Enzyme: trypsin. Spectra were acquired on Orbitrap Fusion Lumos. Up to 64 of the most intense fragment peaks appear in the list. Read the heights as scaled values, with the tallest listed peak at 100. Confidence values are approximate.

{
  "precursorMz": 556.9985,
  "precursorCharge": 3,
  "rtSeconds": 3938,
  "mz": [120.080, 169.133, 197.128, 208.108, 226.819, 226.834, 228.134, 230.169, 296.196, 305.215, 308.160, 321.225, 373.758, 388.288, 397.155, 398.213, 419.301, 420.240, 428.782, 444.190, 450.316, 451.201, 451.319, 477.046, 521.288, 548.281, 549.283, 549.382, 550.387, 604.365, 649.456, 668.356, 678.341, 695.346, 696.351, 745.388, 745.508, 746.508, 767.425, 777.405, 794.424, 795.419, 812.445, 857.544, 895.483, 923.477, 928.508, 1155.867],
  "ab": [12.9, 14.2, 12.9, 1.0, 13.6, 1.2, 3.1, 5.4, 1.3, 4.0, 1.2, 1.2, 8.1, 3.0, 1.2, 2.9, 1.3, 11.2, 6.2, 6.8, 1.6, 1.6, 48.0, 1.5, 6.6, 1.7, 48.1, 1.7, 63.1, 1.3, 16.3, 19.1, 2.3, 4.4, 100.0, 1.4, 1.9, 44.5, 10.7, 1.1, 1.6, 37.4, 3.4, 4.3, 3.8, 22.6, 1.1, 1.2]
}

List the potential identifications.
(tmtpro)-DQ(deam)FVQPVVK(tmtpro)
Estimated probability: 99%

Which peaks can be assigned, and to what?
120.080 -> imm(F), 169.133 -> int. PV-28, 197.128 -> int. PV, 228.134 -> int. VQ, 296.196 -> int. PVV, 305.215 -> whole tag, 373.758 -> y4^2+, 420.240 -> b1, 451.319 -> y1, 521.288 -> a2, 549.283 -> b2, 550.387 -> y2, 649.456 -> y3, 668.356 -> a3, 678.341 -> b3-18, 696.351 -> b3, 746.508 -> y4, 767.425 -> a4, 777.405 -> b4-18, 795.419 -> b4, 857.544 -> y5-17, 895.483 -> a5, 923.477 -> b5